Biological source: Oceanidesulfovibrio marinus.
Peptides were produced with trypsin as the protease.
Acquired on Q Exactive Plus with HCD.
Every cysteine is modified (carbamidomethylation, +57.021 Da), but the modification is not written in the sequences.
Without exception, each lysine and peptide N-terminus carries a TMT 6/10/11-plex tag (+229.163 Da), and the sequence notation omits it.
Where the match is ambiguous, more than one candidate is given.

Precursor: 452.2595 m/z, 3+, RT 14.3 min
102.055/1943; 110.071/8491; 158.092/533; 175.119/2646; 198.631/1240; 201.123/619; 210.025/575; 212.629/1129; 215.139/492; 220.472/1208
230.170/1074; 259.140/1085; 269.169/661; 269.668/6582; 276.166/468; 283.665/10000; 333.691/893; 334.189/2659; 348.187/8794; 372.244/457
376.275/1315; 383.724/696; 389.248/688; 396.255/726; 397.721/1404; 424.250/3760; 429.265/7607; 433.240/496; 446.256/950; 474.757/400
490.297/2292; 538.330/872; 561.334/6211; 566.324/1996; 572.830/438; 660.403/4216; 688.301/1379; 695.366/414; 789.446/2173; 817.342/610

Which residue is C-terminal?
It is arginine (R).

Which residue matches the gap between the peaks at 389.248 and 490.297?
Delta = 101.049; match: threonine (T) (residue mass 101.048).

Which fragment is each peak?
y1 +R 175.119
y2 +T 276.166
y3 +L 389.248
y4 +T 490.297
y5 +A 561.334
y6 +V 660.403
y7 +E 789.446
b2 +AA 372.244
b3 +G 429.265
b4 +H 566.324
b4^2+ 283.665
b5 +E 695.366
b5^2+ 348.187
b6^2+ +V 397.721
b7^2+ +A 433.240
y1-NH3 158.092
y2-NH3 259.140
b8-H2O^2+ 474.757
a4 538.330
parent-H2O^3+ 446.256
internal-TL 215.139
imm. E 102.055
imm. H 110.071
tag ion 230.170

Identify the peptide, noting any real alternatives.
AAGHEVATLTR - 99%

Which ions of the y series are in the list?
y1, y2, y3, y4, y5, y6 and y7.

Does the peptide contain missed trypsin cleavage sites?
No.